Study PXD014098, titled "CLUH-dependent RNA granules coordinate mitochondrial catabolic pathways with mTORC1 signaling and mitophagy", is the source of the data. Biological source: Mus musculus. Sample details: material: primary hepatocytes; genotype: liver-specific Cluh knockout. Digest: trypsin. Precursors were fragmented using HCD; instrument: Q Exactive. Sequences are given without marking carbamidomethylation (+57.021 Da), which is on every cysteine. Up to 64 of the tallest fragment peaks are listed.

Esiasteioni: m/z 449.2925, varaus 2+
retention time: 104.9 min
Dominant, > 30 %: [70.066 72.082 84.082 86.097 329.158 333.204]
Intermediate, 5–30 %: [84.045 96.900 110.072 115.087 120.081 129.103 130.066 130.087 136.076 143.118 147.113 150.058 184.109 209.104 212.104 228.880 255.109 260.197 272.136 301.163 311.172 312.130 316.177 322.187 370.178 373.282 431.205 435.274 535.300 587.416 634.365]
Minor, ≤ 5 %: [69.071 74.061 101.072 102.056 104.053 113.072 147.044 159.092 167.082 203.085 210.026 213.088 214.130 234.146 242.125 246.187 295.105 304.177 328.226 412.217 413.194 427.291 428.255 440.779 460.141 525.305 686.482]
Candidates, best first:
- PNVTIILK (secure, 98%)
Calculated mass: 896.5695 Da | Precursor error: +1.1 ppm | Intensity explained: 51% | Cleavages seen: 6 of 7 | Protein: Ribosome-binding protein 1 (Rrbp1, Q99PL5) | Species: Mus musculus | Observed mass: 896.570 Da | Order not shown by the fragments: P1-N2
Assignments:
70.066 P immonium
72.082 V immonium
74.061 T immonium
84.082 K-NH3 immonium
86.097 L/I immonium
129.103 y1-H2O
130.087 y1-NH3
147.113 y1
184.109 a2
212.104 b2
260.197 y2
311.172 b3
328.226 internal TII
373.282 y3
412.217 b4
427.291 internal VTII
440.779 precursor-NH3(2+)
525.305 b5
587.416 y5
686.482 y6